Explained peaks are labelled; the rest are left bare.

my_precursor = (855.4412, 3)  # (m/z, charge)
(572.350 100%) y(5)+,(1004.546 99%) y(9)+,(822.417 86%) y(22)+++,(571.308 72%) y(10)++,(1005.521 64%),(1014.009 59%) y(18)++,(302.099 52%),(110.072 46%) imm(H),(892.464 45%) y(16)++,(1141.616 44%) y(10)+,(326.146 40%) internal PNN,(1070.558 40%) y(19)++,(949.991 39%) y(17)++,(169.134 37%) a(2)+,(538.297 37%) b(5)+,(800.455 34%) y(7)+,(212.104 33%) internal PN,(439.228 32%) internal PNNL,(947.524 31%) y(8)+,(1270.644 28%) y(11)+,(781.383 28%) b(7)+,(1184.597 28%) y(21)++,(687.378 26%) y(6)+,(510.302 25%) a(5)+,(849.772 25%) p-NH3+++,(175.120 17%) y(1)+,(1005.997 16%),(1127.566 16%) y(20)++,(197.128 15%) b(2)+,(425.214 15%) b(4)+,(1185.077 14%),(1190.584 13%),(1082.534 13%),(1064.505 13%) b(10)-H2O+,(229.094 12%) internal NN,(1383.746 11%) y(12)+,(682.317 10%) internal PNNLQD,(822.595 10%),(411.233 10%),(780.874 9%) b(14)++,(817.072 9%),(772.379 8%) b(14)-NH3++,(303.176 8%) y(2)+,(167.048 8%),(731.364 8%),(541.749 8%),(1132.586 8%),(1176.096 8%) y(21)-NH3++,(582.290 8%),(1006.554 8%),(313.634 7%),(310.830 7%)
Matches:
1) VPNNLQDAETVLEHGFIDGIVQR, very strong, 99%
PTMs: none; Backbone bonds with an ion: 17 of 22; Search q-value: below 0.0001; Protein match: Acetyl-coenzyme A carboxylase carboxyl transferase subunit beta (accD, A0A3Q8CSJ2); Protein positions: 241-263; Protein's organism: Liquorilactobacillus hordei; Residues the ladder does not order: A8-V11, G19-V21

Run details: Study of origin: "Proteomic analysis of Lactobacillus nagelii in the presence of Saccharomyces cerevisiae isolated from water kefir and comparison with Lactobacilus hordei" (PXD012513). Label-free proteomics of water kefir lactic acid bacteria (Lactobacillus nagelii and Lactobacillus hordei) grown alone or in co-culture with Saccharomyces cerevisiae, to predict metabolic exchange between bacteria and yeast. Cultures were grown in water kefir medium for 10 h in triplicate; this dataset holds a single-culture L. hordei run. Recorded for this sample: organism: Liquorilactobacillus hordei; strain: TMW 1.1822; material: whole culture cells; treatment: none (single culture); time: 10 hour; medium: water kefir medium. Protease: trypsin. The instrument was Q Exactive HF, and the fragmentation method was HCD.